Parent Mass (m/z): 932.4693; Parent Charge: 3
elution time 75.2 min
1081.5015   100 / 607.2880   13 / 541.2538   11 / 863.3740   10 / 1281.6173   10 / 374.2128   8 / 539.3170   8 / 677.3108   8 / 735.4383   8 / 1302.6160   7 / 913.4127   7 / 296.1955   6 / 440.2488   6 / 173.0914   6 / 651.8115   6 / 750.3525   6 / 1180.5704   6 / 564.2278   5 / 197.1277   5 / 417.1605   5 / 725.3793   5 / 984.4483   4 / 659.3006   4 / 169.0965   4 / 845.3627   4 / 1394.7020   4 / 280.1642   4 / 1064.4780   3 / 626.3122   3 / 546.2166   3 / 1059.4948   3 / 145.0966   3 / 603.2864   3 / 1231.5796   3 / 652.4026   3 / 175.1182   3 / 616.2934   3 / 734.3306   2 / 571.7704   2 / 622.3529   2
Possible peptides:
#1 TAEDFLGEPVTAAVITVPAYFNDAQR - almost certain, 99%
PTMs: none | Elemental formula: C126H191N31O41 | Calculated mass: 2794.3814 Da | Mass error: +1.7 ppm | Share of listed intensity explained: 82% | Backbone bonds with an ion: 19 of 25 | Protein: Chaperone protein DnaK (dnaK, O34241) | Position in protein: 125-150 | Species: Vibrio cholerae | Measured neutral mass: 2794.386 Da | Order not fixed by the main ion series: T1-A2, E3-D4, P9-V10, T11-A12, N22-D23, A24-Q25
Assignments:
y(1)	175.1182
y(3)	374.2128
y(5)	603.2864
y(6)	750.3525
y(7)	913.4127
y(8)	984.4483
y(9)	1081.5015
y(9) 2+	541.2538
y(10)	1180.5704
y(11)	1281.6173
y(12)	1394.7020
b(2)	173.0914
b(4)	417.1605
b(5)	564.2278
b(6)	677.3108
b(7)	734.3306
b(8)	863.3740
b(10)	1059.4948
b(12)	1231.5796
b(13)	1302.6160
y(9)-NH3	1064.4780
b(5)-H2O	546.2166
b(6)-H2O	659.3006
b(8)-H2O	845.3627
a(2)	145.0966
internal PA	169.0965
internal PV	197.1277
internal PVTAA	440.2488
internal PVTAAV	539.3170

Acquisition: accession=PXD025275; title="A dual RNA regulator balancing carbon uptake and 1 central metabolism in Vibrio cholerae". Sample: Vibrio cholerae O1 biovar El Tor str. N16961. Enzymatic digestion was performed using trypsin. MS/MS on Q Exactive Plus, fragmentation by HCD.